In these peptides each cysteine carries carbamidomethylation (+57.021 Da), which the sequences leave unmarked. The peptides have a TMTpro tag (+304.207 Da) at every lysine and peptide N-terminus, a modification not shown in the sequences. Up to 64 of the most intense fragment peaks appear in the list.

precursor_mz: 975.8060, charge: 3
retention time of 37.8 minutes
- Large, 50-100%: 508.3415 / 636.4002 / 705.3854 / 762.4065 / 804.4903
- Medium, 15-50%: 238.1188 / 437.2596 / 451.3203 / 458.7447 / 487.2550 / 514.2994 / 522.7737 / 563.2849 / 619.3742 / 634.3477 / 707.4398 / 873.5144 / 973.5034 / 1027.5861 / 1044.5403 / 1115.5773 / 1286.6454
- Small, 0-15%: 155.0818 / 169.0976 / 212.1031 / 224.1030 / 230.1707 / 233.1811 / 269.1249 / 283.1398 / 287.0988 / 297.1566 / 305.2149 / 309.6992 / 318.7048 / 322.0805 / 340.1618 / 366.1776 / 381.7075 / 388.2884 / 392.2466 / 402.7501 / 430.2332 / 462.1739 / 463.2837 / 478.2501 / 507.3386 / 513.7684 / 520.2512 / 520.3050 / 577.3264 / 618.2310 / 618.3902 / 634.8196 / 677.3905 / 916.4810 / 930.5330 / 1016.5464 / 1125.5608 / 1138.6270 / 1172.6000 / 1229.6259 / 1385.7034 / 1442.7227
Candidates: {"SAGGGAGPGGAAGGGVGGGDEPGS(ph)PAQGK": "99%"}
PTMs: phosphorylation on S24; Precursor mass error: +1.7 ppm; Explained intensity: 83%; Bond coverage: 22 of 28; Observed mass: 2924.396 Da; Order not fixed by the main ion series: P8-G9, G18-E21, P22-S24
Fragment matches: int GP = 155.0818; int PA = 169.0976; int GPG = 212.1031; int GPGG = 269.1249; int GAGP = 283.1398; int GGGD = 287.0988; int PAQ = 297.1566; cleaved tag = 305.2149; y3++ = 318.7048; int PGS(ph) = 322.0805; b1 = 392.2466; y5++ = 402.7501; y6-H3PO4++ = 437.2596; y1 = 451.3203; b2 = 463.2837; y2 = 508.3415; y8-H3PO4++ = 514.2994; b3 = 520.3050; y8++ = 563.2849; b4 = 577.3264; int PGS(ph)PAQ = 618.2310; y3-H2O = 618.3902; y3-NH3 = 619.3742; b5 = 634.3477; y3 = 636.4002; a6 = 677.3905; b6 = 705.3854; y4 = 707.4398; b7 = 762.4065; y5 = 804.4903; y6-H3PO4 = 873.5144; b9 = 916.4810; y7-H3PO4 = 930.5330; b10 = 973.5034; a11 = 1016.5464; y8-H3PO4 = 1027.5861; b11 = 1044.5403; b12 = 1115.5773; y8 = 1125.5608; b13 = 1172.6000; b14 = 1229.6259; b15 = 1286.6454; b16 = 1385.7034; b17 = 1442.7227

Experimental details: The sample under study is from Homo sapiens. Sample details: strain: HEC-50B; material: cells; time: 12 days culture; extract: phosphopeptides (Fe-NTA enrichment); mixed conditions: wild type and MAPK14 knockout, 2D monolayer and 3D spheroid; fraction: 3. Digested with trypsin. How were the spectra acquired? On Orbitrap Exploris 480, using HCD.